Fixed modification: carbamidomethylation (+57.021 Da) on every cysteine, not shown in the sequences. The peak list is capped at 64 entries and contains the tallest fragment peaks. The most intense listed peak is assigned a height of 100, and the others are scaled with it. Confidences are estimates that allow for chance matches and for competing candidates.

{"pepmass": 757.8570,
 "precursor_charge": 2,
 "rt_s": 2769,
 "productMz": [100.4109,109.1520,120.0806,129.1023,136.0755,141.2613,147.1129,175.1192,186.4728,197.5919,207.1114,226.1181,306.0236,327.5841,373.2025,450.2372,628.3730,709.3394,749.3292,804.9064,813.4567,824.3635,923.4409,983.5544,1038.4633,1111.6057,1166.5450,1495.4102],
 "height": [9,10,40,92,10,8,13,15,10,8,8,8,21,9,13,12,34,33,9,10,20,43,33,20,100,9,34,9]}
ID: NSFKDVDQMFQR
Confidence: 99%
Mods: none
Monoisotopic mass: 1513.6984 Da
Precursor mass error: +0.7 ppm
Share of listed intensity explained: 50%
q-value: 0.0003
Protein match: Guanylate-binding protein 2 (GBP2, P32456)
Location: 369-380
Species: Homo sapiens
Order not shown by the fragments: N1-F3, Q8-M9, F10-Q11
Fragment annotation:
imm. F 120.0806
y_1+ 175.1192
y_3+ 450.2372
y_5+ 709.3394
parent-NH3++ 749.3292
y_6+ 824.3635
y_7+ 923.4409
y_8+ 1038.4633
y_9+ 1166.5450

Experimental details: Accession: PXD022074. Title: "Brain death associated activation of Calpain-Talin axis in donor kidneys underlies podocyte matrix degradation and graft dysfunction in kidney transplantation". This one is from Homo sapiens. Conditions of this sample: run type: fraction series; material: kidney cortex biopsy, pooled; fraction: gel slice 11. Digestion of the proteins employed trypsin. Acquisition was done on Q Exactive HF.